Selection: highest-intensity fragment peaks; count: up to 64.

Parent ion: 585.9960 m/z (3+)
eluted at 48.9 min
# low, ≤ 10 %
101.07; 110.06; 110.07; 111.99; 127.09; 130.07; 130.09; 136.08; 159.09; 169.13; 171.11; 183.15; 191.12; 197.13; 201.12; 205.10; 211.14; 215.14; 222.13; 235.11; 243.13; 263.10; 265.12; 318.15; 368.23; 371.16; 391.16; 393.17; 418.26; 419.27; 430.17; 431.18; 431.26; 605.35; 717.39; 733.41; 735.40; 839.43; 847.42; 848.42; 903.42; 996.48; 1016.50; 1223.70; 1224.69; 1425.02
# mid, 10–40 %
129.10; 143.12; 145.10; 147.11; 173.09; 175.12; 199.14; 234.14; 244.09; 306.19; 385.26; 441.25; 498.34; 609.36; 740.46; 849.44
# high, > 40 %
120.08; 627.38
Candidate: GLM(ox)SKPTGDIIELPIR
Estimated confidence: 0.99
Other candidates: nothing close
Modifications: oxidation on M3
Chemical formula: C77H134N20O24S
Error: +3.5 ppm
Matched intensity: 26%
Bond coverage: 9 of 15
Observed mass: 1754.966 Da
Explained peaks:
627.38	y5
498.34	y4
143.12	a2
385.26	y3
740.46	y6
175.12	y1
903.42	b9
368.23	y3-NH3
371.16	int. PTGD
318.15	b3
1223.70	y11
171.11	b2
1016.50	b10
839.43	b9-CH4SO

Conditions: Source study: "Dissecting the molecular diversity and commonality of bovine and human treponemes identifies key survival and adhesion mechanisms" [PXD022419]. The sample: organism: Treponema pedis; material: cell pellet. Cleavage enzyme: trypsin. Spectra from Q Exactive.